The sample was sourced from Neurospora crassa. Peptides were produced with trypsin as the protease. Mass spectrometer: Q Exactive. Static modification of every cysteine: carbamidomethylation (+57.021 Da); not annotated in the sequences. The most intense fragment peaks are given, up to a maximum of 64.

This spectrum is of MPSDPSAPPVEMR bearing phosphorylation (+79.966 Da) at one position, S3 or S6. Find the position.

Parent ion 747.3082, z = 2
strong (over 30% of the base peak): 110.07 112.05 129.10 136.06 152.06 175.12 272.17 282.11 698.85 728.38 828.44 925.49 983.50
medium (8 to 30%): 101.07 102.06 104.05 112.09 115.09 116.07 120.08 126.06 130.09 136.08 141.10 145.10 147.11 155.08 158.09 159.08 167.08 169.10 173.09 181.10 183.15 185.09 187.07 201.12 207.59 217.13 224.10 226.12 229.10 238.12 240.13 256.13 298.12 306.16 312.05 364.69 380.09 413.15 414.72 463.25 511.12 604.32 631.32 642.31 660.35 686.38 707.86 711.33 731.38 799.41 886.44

S3 accounts for b_4 at 511.12, y_8 at 886.44 and y_9 at 983.50, which S6 cannot do. The answer is S3, corresponding to MPS(+79.97)DPSAPPVEMR.

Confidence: 99%
Peak identities: 175.12 is y_1 +R | 306.16 is y_2 +M | 631.32 is y_5 +PVE | 728.38 is y_6 +P | 364.69 is y_6(2+) | 799.41 is y_7 +A | 886.44 is y_8 +S | 983.50 is y_9 +P | 229.10 is b_2 +MP | 511.12 is b_4 +S(+79.97)D | 158.09 is y_1-NH3 | 298.12 is b_3-H3PO4 | 413.15 is b_4-H3PO4 | 238.12 is int. PSA-H2O | 256.13 is int. PSA | 380.09 is int. PS(+79.97)D | 102.06 is Imm-E | 104.05 is Imm-M | 112.09 is Imm-R-NH3